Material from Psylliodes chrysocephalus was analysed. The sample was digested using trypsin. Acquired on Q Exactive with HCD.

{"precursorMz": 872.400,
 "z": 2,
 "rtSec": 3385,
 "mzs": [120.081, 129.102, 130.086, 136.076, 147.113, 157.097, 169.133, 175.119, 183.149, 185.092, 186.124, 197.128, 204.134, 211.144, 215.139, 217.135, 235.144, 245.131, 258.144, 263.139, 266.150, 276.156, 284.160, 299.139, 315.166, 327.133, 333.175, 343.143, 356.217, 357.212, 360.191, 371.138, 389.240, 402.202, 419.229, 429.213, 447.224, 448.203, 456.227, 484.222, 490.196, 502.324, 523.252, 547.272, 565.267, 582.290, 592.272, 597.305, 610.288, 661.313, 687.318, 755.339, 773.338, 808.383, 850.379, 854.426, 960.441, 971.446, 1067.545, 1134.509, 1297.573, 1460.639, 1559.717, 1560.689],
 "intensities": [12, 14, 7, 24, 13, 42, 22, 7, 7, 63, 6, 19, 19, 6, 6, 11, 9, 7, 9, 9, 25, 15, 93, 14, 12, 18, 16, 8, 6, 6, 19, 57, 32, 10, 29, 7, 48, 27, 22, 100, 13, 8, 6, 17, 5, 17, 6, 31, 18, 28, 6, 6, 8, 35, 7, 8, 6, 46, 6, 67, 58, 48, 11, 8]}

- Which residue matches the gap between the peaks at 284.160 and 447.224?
  Observed 163.064, residue mass 163.063, matched to tyrosine (Y).

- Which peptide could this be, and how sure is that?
  SPVYYYYFNVDEGK (confidence 0.99)

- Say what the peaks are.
    120.081 immonium F
  129.102 y1-H2O+
  130.086 y1-NH3+
  136.076 immonium Y
  147.113 y1+
  157.097 a2+
  169.133 internal PV-CO
  185.092 b2+
  186.124 y2-H2O+
  197.128 internal PV
  204.134 y2+
  235.144 internal VY-CO
  263.139 internal VY
  266.150 b3-H2O+
  284.160 b3+
  299.139 internal YY-CO
  315.166 y3-H2O+
  327.133 internal YY
  333.175 y3+
  360.191 internal PVY
  419.229 a4+
  429.213 b4-H2O+
  447.224 b4+
  448.203 y4+
  490.196 internal YYY
  523.252 internal PVYY
  547.272 y5+
  582.290 a5+
  592.272 b5-H2O+
  610.288 b5+
  661.313 y6+
  755.339 b6-H2O+
  808.383 y7+
  971.446 y8+
  1134.509 y9+
  1297.573 y10+
  1460.639 y11+
  1559.717 y12+